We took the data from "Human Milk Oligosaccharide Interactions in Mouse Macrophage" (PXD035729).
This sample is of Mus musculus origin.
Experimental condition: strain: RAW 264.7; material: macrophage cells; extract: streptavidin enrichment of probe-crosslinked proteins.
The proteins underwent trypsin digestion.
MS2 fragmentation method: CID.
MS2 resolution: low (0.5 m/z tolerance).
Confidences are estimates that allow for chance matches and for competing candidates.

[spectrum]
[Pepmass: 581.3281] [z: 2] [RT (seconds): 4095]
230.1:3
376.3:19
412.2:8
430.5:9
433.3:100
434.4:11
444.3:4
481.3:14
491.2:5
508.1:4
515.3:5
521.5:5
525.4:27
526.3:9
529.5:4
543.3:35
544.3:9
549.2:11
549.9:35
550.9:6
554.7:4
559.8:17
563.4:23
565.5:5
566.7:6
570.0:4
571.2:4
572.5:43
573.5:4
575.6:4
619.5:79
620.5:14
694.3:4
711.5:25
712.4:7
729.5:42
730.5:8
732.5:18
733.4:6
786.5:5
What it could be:
1. EATQLWGK[TMT6plex]: 99%
Formula: C50[13C]4H85N12[15N]O15
Mass error: +2.1 ppm
Intensity explained: 73%
Bond coverage: 5 of 7
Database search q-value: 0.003
Precursor neutral mass: 1160.642 Da
Peak identities: 376.3 y1, 412.2 b4-H2O, 433.3 y2, 434.4 y2 M+1, 481.3 y6++, 515.3 a5, 525.4 b5-H2O, 543.3 b5, 544.3 b5 M+1, 572.5 prec-H2O++, 619.5 y3, 620.5 y3 M+1, 711.5 b6-H2O, 729.5 b6, 730.5 b6 M+1, 732.5 y4, 733.4 y4 M+1, 786.5 b7